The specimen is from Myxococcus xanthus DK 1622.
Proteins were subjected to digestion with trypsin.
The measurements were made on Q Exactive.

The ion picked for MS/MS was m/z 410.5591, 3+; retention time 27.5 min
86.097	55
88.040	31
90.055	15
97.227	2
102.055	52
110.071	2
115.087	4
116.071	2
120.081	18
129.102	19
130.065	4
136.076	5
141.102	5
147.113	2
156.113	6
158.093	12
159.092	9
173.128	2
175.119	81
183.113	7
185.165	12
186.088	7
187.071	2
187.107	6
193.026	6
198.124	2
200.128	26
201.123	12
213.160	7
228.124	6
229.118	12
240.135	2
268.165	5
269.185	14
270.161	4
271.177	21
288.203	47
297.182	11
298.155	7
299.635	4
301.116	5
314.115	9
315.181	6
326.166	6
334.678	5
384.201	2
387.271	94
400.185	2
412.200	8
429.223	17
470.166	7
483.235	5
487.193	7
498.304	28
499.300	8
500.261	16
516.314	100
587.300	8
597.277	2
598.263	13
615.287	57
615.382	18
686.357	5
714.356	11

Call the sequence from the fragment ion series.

Since the precursor at m/z 410.5591 has charge 3+, its neutral mass is 1228.655 Da.

Starting from water plus a proton (19.018), the y series reads from the C-terminus:
y1 175.119: +156.101 = R
y2 288.203: +113.084 = L/I
y3 387.271: +99.068 = V
y4 516.314: +129.043 = E
y5 615.382: +99.068 = V
From: last y ion; to: whole peptide (MH+); difference: 614.28 = residues left unassigned

b ladder, starting at 1.007 for a proton, read from the N-terminus:
b2 315.181: +314.174 = a gap that could be K + W
b3 429.223: +114.042 = N
b4 500.261: +71.038 = A
b5 615.287: +115.026 = D
b6 714.356: +99.069 = V

Together the steps give [314.174 Da]NADVEVLR, with each open stretch written as its mass. Each L may be isoleucine.

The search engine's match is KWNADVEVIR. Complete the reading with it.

The gap of 314.174 is KW, calculated 314.174.
Its calculated mass is 1228.656 Da, and the precursor gives 1228.655.

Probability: 99%
Peak labels:
mz,ion
516.314,y4
387.271,y3
175.119,y1
615.287,b5
86.097,immonium L/I
102.055,immonium E
288.203,y2
88.040,immonium D
498.304,y4-H2O
271.177,y2-NH3
615.382,y5
429.223,b3
500.261,b4
598.263,b5-NH3
229.118,int. VE
158.093,b2++
201.123,int. VE-CO
185.165,int. VI-CO
714.356,b6
159.092,immonium W
412.200,b3-NH3
298.155,b2-NH3
487.193,int. WNAD
213.160,int. VI
186.088,int. NA
315.181,b2
483.235,b4-NH3
686.357,a6
301.116,int. NAD
299.635,b5-NH3++
597.277,b5-H2O
400.185,int. NADV
187.071,int. AD